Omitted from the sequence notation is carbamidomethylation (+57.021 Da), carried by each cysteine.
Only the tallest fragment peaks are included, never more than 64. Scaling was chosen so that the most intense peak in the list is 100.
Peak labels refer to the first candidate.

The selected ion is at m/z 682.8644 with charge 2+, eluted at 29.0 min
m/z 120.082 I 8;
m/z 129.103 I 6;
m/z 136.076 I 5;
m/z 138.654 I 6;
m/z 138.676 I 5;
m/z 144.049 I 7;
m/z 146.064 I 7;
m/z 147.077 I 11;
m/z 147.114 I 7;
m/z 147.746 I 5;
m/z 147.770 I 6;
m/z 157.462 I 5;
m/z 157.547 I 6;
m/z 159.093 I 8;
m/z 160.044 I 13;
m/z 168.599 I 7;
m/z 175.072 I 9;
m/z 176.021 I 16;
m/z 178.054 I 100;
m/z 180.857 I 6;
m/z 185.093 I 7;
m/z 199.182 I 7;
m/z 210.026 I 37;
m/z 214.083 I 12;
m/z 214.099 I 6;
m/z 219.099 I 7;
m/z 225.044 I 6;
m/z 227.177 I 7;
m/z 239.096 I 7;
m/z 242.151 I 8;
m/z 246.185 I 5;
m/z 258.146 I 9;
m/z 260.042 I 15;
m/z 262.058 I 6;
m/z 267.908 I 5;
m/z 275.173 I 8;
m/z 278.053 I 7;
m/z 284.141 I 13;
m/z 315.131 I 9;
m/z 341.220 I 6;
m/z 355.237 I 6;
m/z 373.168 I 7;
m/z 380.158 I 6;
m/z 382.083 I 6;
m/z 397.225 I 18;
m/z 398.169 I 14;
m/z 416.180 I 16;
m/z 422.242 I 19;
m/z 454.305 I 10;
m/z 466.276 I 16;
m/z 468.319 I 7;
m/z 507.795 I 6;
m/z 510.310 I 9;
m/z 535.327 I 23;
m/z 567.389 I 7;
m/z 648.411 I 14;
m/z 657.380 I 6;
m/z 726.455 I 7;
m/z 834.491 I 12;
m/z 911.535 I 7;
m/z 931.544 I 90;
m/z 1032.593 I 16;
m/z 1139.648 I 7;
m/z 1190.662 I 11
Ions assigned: 147.114 y1 +K; 275.173 y2 +Q; 422.242 y3 +F; 535.327 y4 +L; 648.411 y5 +I; 834.491 y6 +W; 931.544 y7 +P; 466.276 y7++; 1032.593 y8 +T; 1190.662 y10 +GT; 175.072 b2 +SS; 129.103 y1-H2O; 258.146 y2-NH3; 507.795 y8-H2O++; 214.083 b3-H2O; 315.131 b4-H2O; 416.180 b5-H2O; 147.077 a2; 397.225 internal-PWI; 510.310 internal-PWIL; 657.380 internal-PWILF; 120.082 imm. F; 159.093 imm. W
What it could be:
- SSGTTPWILFQK 99%
Modifications: none | Monoisotopic mass: 1363.7136 Da | Precursor mass error: +0.5 ppm | Cleavages seen: 9 of 11 | Stretches of unproven order: G3-T4

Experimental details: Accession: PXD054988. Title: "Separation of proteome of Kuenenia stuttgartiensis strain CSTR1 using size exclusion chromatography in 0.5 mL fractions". The analysed material came from Candidatus Kuenenia stuttgartensis. The sample: run type: fraction series; strain: CSTR1; material: cell extract; extract: size exclusion fraction F4 (0.5 mL); fraction: F4. Proteins were proteolysed with trypsin. Acquisition: HCD on Orbitrap Fusion.